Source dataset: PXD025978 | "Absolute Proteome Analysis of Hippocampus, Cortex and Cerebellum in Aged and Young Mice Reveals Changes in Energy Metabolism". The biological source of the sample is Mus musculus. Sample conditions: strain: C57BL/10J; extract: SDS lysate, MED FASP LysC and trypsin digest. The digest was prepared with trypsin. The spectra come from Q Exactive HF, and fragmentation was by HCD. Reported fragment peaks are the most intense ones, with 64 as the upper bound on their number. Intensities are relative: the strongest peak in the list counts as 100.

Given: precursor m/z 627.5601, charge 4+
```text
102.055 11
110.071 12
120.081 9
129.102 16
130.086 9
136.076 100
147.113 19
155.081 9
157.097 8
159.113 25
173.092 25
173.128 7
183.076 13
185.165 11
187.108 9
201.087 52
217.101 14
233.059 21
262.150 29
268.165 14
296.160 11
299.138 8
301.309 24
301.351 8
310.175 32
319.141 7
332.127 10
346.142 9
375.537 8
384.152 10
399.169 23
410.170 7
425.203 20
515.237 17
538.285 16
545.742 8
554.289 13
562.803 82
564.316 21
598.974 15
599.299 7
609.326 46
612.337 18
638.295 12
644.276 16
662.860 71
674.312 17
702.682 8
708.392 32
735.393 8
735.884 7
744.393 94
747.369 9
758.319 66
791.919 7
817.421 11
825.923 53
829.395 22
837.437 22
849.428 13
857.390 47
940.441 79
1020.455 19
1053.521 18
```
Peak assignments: E immonium = 102.06, H immonium = 110.07, Y immonium = 136.08, y2 = 262.15, y9 3+ = 375.54, b4 = 515.24, y9-NH3 2+ = 554.29, y9 2+ = 562.80, y10 2+ = 612.34, b5 = 644.28, y11 2+ = 662.86, y12-H2O 2+ = 735.39, y12-NH3 2+ = 735.88, y12 2+ = 744.39, b6 = 758.32, y13 2+ = 825.92, a7 = 829.40, b7 = 857.39, b8 = 1020.46
Candidate sequences:
1) RGWDENVYYTVPLVRHMESR [90%]
Modifications: none; Monoisotopic mass: 2506.2176 Da; Error: -2.5 ppm; Intensity explained: 47%; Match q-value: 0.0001; Protein: Protein NipSnap homolog 1 (Nipsnap1, O55125); Protein positions: 254-273; Residues whose order the peaks leave open: R1-D4, P12-E18, S19-R20
Looks chimeric with: EAICEVALDYK (2+, m/z 627.30): y1 = 147.11, b2 = 201.09, y2 = 310.18, y3 = 425.20, y4 = 538.29, y5 = 609.33, y6 = 708.39, y7 = 837.44, y8 = 940.44, y9 = 1053.52